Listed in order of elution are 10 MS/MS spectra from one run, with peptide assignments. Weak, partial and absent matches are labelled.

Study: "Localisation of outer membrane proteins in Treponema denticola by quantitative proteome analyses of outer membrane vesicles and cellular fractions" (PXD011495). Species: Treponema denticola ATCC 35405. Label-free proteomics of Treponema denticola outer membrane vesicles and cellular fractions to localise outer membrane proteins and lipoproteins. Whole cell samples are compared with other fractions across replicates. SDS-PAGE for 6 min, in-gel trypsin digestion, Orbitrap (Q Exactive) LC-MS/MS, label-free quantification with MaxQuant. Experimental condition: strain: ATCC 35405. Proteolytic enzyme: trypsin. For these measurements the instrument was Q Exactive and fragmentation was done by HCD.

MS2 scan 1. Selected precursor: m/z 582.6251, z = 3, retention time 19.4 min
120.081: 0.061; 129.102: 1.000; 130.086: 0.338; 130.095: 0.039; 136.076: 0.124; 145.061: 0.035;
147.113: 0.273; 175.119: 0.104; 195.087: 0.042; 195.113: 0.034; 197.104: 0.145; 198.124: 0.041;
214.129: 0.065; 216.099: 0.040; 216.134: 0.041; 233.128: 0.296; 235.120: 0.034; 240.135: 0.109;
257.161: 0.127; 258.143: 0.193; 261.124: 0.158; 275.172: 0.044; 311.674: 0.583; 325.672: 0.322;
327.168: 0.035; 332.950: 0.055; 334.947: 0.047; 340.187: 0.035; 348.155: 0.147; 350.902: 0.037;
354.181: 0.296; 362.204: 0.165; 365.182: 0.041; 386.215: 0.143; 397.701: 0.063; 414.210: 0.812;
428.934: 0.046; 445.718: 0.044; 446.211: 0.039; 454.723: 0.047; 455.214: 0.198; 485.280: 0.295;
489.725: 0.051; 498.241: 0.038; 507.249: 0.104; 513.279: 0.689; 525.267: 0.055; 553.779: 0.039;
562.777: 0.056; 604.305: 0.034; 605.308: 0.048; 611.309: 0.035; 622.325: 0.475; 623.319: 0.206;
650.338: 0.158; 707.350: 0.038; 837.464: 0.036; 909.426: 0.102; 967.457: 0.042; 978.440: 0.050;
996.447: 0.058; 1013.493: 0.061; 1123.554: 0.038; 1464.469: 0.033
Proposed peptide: GRAEVHGSN(+0.98)SKPYSQK
Conf.: 0.98
PTMs: deamidation on N9 | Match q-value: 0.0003
Matched peaks:
129.102	y1-H2O
414.210	b4
513.279	b5
622.325	y5
130.086	y1-NH3
325.672	b6^2
354.181	b7^2
233.128	PY-CO internal
485.280	a5
147.113	y1
455.214	b9^2
258.143	y2-NH3
362.204	y3
650.338	b6
261.124	PY internal
348.155	PYS internal
197.104	b2-NH3
386.215	a4
257.161	y2-H2O
136.076	imm(Y)
507.249	y4-H2O
909.426	b9
214.129	b2
397.701	b8^2
996.447	b10
562.777	b11^2
525.267	y4
489.725	b10-H2O^2
978.440	b10-H2O
275.172	y2
195.087	HG internal
198.124	SK-H2O internal
216.134	SK internal
216.099	SQ internal
553.779	b11-H2O^2
446.211	b9-H2O^2
707.350	b7
611.309	b12^2
145.061	GS internal
604.305	y5-H2O

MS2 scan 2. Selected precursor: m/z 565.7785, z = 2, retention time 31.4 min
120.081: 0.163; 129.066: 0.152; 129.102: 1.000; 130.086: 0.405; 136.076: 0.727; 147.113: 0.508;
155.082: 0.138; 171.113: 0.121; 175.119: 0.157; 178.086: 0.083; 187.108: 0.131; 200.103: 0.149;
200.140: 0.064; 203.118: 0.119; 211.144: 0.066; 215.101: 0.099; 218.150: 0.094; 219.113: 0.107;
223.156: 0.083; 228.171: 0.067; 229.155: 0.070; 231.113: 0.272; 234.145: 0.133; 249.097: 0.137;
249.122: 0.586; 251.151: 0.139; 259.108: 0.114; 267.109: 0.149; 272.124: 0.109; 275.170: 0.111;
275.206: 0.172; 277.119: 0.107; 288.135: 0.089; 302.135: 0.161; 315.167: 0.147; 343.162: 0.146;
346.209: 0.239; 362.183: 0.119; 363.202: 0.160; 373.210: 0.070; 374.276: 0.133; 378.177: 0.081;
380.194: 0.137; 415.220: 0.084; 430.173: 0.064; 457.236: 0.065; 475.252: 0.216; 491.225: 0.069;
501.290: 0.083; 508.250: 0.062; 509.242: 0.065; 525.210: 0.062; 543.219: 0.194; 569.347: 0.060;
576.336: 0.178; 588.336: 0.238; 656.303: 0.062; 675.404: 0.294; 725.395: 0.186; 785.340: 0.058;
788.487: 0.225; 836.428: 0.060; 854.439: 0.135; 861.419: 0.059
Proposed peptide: (+42.01)-AYEHLEAGAK
Conf.: 0.85
Could also be: another sequence or form, 0.15
PTMs: acetylation on the N-terminus | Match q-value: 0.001
Matched peaks:
129.102	y1-H2O
136.076	imm(Y)
249.122	a2
147.113	y1
130.086	y1-NH3
346.209	y4
588.336	y6
475.252	y5
543.219	b4
725.395	y7
363.202	y7^2
129.066	AG internal
200.103	AGA internal
267.109	EH internal
251.151	HL internal
380.194	EHL internal
249.097	EH-H2O internal
854.439	y8
362.183	EHL-H2O internal
259.108	b2-H2O
275.170	y3
277.119	b2
218.150	y2
223.156	HL-CO internal
430.173	YEH internal
200.140	y2-H2O
525.210	b4-H2O
656.303	b5
836.428	y8-H2O
785.340	b6

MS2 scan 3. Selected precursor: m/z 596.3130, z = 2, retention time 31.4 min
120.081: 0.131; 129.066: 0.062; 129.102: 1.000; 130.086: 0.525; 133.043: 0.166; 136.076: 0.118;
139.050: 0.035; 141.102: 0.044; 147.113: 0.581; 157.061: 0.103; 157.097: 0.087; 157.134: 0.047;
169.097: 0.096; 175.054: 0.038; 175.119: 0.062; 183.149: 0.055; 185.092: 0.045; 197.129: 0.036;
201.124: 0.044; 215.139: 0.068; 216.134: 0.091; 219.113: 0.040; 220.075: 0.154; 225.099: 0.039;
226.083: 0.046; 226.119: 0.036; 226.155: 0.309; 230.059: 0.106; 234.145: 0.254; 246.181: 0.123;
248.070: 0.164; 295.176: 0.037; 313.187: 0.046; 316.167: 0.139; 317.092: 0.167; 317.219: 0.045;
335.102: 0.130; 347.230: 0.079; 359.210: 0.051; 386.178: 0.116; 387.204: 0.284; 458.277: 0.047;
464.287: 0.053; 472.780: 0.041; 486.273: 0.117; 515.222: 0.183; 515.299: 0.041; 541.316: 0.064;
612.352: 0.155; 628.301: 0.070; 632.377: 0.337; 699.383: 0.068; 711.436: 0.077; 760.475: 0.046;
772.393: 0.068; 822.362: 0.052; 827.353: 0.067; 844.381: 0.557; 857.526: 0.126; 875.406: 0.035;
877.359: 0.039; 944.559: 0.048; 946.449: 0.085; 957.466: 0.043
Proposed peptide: RNDEITDLSK with an M+1 precursor
Conf.: 0.90
PTMs: none | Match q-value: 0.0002
Matched peaks:
129.102	y1-H2O
147.113	y1
844.381	b7
130.086	y1-NH3
234.145	y2
515.222	b4
386.178	b3
216.134	y2-H2O
347.230	y3
628.301	b5
827.353	b7-NH3
957.466	b8

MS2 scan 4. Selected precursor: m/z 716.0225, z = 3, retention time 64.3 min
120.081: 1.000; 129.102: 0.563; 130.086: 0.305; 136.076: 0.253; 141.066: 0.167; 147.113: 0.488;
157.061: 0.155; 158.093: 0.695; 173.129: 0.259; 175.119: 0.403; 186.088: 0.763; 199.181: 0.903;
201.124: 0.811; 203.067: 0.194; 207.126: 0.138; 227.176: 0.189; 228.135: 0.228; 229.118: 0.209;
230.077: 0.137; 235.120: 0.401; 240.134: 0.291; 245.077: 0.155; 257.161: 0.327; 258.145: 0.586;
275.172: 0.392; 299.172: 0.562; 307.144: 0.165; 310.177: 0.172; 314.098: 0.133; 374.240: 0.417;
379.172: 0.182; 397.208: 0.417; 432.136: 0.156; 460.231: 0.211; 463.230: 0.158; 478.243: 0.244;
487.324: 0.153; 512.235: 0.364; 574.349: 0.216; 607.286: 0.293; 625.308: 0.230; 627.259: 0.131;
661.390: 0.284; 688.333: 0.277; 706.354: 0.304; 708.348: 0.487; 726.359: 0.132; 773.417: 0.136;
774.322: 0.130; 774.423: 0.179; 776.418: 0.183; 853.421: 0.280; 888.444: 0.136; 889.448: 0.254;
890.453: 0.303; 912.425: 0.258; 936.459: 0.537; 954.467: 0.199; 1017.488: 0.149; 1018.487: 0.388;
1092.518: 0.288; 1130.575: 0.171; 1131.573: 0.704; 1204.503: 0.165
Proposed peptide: DIPHGSVFTVSDNDSSLVQK with an M+1 precursor
Conf.: 0.99
PTMs: none | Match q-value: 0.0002
Matched peaks:
120.081	imm(F)
201.124	a2
258.145	y2-NH3
129.102	y1-H2O
936.459	b9-H2O
147.113	y1
374.240	y3
275.172	y2
257.161	y2-H2O
130.086	y1-NH3
706.354	b7
890.453	y8
607.286	b6
1092.518	y10
661.390	y6
853.421	b8
478.243	PHGSV internal
625.308	PHGSVF internal
229.118	b2
954.467	b9
776.418	y7
379.172	PHGS internal
463.230	b4
432.136	SDND internal
487.324	y4

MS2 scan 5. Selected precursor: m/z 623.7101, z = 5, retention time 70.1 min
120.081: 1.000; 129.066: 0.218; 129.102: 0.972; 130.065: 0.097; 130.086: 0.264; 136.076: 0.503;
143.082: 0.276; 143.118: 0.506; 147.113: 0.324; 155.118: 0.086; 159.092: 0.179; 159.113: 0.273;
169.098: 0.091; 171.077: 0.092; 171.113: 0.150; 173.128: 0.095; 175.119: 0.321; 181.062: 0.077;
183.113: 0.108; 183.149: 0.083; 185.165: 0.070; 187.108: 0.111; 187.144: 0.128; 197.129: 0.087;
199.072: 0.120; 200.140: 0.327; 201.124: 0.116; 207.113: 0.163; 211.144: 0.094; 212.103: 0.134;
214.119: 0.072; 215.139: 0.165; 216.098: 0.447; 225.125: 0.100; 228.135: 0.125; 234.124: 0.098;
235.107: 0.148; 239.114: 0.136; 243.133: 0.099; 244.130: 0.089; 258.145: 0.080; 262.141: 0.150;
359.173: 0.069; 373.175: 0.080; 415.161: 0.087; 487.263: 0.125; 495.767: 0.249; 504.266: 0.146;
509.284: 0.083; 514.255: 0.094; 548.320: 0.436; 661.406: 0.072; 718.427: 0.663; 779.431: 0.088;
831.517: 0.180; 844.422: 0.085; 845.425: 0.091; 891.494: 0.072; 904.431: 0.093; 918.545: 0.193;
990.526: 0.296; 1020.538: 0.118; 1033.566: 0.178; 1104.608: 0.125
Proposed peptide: TNFSVGIEDDVTHTSIKYDPNFKLEDK with an M+2 precursor
Conf.: 0.60
Could also be: another sequence or form, 0.40
Matched peaks:
120.081	imm(F)
129.102	y1-H2O
136.076	imm(Y)
216.098	b2
147.113	y1
990.526	y8
130.086	y1-NH3
495.767	y8^2
262.141	y2
504.266	y4
199.072	b2-NH3
244.130	y2-H2O
779.431	y6
373.175	y3-H2O
359.173	PNF internal

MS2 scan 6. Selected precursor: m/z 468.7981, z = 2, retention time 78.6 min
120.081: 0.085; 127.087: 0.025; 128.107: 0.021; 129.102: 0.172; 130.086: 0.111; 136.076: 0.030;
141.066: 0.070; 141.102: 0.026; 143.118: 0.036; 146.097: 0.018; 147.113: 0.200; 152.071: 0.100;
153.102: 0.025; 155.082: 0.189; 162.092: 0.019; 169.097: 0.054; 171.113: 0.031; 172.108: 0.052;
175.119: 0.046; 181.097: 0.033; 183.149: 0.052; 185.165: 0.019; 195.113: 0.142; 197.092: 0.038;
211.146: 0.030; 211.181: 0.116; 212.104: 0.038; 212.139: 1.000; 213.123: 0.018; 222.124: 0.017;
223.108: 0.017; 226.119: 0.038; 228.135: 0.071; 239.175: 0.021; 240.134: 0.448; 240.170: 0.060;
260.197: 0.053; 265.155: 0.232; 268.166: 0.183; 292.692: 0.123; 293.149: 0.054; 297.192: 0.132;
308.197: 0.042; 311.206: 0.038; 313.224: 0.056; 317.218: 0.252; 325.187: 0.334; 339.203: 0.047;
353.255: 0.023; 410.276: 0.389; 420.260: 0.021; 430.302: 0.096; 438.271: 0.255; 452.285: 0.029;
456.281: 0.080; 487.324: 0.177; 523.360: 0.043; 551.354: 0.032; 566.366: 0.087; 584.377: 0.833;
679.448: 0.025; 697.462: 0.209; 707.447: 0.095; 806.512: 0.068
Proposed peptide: (+26.02)-NVIPGLGLK
Conf.: 0.80
Could also be: another sequence or form, 0.20
Matched peaks:
212.139	a2
584.377	y6
240.134	b2
325.187	PGLG internal
438.271	PGLGL internal
317.218	y3
697.462	y7
147.113	y1
155.082	PG internal
268.166	IPG internal
487.324	y5
129.102	y1-H2O
292.692	y6^2
130.086	y1-NH3
430.302	y4
228.135	GLG internal
141.066	b1
260.197	y2
183.149	IP-CO internal
143.118	GL-CO internal
171.113	GL internal
211.146	IP internal
127.087	PG-CO internal
222.124	b2-H2O
223.108	b2-NH3

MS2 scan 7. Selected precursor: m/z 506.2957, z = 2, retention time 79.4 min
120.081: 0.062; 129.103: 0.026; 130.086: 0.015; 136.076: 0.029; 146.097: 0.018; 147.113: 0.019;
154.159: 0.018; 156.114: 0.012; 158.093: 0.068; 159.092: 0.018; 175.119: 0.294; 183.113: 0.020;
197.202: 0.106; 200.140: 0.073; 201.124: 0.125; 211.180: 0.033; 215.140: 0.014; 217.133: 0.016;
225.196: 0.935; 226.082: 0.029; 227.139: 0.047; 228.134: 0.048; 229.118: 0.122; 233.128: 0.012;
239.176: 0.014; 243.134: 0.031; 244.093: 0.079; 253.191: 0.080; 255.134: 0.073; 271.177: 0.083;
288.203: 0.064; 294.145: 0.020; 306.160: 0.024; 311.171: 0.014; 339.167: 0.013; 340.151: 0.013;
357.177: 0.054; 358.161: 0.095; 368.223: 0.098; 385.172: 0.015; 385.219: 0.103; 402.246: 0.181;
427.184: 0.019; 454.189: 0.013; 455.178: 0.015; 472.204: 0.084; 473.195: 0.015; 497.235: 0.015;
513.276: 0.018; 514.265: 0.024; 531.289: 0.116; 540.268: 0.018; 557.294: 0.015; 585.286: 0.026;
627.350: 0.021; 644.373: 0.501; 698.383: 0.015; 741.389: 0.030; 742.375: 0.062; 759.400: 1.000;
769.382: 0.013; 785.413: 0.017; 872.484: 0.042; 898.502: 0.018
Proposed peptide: (+26.02)-IIDLENIR
Conf.: 0.85
Could also be: another sequence or form, 0.15
PTMs: an acetaldehyde adduct on the N-terminus | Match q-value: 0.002
Matched peaks:
759.400	y6
225.196	a2
644.373	y5
175.119	y1
402.246	y3
201.124	ID-CO internal
229.118	ID internal
531.289	y4
385.219	y3-NH3
358.161	DLE internal
472.204	DLEN internal
271.177	y2-NH3
253.191	b2
244.093	EN internal
200.140	NI-CO internal
158.093	y1-NH3
288.203	y2
742.375	y6-NH3
357.177	LEN internal
228.134	NI internal
872.484	y7
243.134	LE internal
741.389	y6-H2O
226.082	EN-H2O internal
514.265	y4-NH3
627.350	y5-NH3
513.276	y4-H2O
215.140	LE-CO internal
340.151	DLE-H2O internal
339.167	LEN-H2O internal

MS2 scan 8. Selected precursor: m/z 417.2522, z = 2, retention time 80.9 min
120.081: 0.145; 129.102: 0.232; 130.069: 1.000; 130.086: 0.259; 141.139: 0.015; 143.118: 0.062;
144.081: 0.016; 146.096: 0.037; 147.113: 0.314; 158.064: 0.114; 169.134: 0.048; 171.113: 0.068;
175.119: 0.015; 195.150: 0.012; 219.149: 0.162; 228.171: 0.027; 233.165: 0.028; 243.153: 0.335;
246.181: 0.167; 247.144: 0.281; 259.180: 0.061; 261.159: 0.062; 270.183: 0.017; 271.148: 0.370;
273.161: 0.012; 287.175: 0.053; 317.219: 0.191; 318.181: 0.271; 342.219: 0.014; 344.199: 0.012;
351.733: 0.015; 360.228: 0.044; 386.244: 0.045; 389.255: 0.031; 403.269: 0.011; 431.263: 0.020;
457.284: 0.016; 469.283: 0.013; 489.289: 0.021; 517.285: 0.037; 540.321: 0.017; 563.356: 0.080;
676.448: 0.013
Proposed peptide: (+26.02)-MLFVAVK
Conf.: 0.85
Could also be: another sequence or form, 0.15
PTMs: an acetaldehyde adduct on the N-terminus | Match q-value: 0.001
Matched peaks:
130.069	a1
271.148	b2
243.153	a2
147.113	y1
247.144	FV internal
318.181	FVA internal
130.086	y1-NH3
129.102	y1-H2O
317.219	y3
246.181	y2
219.149	FV-CO internal
120.081	imm(F)
158.064	b1
563.356	y5
171.113	VA internal
261.159	LF internal
143.118	VA-CO internal
360.228	LFV internal
517.285	b4
233.165	LF-CO internal
228.171	y2-H2O
489.289	a4
431.263	LFVA internal
270.183	VAV internal

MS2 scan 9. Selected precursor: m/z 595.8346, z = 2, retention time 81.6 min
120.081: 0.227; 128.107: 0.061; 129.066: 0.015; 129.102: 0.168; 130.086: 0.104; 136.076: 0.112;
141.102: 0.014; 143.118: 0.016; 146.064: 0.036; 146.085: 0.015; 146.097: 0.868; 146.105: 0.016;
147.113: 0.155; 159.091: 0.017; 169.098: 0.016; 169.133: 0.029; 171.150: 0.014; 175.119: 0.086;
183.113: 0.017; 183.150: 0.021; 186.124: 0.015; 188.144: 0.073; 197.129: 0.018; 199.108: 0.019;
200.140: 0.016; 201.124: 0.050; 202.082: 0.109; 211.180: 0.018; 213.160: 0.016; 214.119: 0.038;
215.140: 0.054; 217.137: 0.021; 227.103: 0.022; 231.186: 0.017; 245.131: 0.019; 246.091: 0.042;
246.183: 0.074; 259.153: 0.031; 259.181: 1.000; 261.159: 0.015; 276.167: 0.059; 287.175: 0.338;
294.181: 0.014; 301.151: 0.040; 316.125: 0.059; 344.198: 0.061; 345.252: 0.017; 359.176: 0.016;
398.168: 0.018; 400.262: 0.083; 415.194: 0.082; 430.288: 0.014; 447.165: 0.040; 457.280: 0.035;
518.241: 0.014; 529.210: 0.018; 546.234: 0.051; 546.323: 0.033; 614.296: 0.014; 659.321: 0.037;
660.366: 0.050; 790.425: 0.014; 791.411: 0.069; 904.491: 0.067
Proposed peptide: (+26.02)-LFLMNSNVVK
Conf.: 0.85
Could also be: another sequence or form, 0.15
PTMs: an acetaldehyde adduct on the N-terminus | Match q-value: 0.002
Matched peaks:
259.181	a2
287.175	b2
120.081	imm(F)
129.102	y1-H2O
147.113	y1
202.082	NS internal
130.086	y1-NH3
400.262	b3
415.194	NSNV internal
246.183	y2
791.411	y7
904.491	y8
316.125	NSN internal
660.366	y6
246.091	MN internal
301.151	SNV internal
447.165	MNSN internal
214.119	NV internal
546.323	y5
217.137	LM-CO internal
245.131	LM internal
345.252	y3
359.176	LMN internal
261.159	FL internal
186.124	NV-CO internal

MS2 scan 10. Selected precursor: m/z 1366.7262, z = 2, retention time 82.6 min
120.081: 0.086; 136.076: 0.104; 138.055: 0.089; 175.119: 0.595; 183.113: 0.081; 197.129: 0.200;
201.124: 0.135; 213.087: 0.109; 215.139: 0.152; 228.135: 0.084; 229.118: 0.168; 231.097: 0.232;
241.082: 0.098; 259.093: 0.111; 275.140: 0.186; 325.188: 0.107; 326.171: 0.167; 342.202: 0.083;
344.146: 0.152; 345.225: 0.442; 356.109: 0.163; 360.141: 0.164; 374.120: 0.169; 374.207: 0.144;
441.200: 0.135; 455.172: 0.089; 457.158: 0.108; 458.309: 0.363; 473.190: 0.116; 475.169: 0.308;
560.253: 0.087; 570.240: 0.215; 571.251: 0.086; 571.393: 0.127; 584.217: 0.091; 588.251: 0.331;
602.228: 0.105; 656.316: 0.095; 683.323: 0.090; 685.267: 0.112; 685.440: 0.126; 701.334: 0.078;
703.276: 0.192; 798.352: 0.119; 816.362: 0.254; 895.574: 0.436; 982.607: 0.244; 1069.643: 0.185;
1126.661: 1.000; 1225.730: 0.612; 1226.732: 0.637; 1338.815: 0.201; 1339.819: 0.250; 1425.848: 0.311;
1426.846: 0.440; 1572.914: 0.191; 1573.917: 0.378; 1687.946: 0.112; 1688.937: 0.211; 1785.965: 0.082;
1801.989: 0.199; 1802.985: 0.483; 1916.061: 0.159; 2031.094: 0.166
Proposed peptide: ITEEDLDIN(+0.98)DFSIVGSSPLNILGIR with an M+1 precursor
Conf.: 0.50
Could also be: ITEEDLDINDFSIVGSSPLNILGIR with an M+2 precursor, 0.35
A deamidated peptide is hard to tell from a heavier isotope of the unmodified one.
Matched peaks under the best match:
1126.661	y11
1226.732	y12 M+1
1225.730	y12
175.119	y1
1802.985	y17
345.225	y3
1426.846	y14 M+1
895.574	y8
1573.917	y15 M+1
458.309	y4
588.251	b5
1425.848	y14
475.169	TEED internal
816.362	b7
1339.819	y13 M+1
982.607	y9
231.097	TE internal
570.240	b5-H2O
1688.937	y16 M+1
1338.815	y13
197.129	b2-H2O
1572.914	y15
1069.643	y10
374.120	EED internal
229.118	DL internal
326.171	b3-H2O
2031.094	y19
360.141	TEE internal
356.109	EED-H2O internal
1916.061	y18
215.139	b2
344.146	DLD internal
201.124	SI internal
571.393	y5
685.440	y6
798.352	b7-H2O
473.190	EDLD internal
1687.946	y16
259.093	EE internal
213.087	TE-H2O internal
325.188	PLN internal
241.082	EE-H2O internal
683.323	b6-H2O
560.253	a5
120.081	imm(F)
228.135	LN internal
342.202	LDI internal
183.113	SI-H2O internal
701.334	b6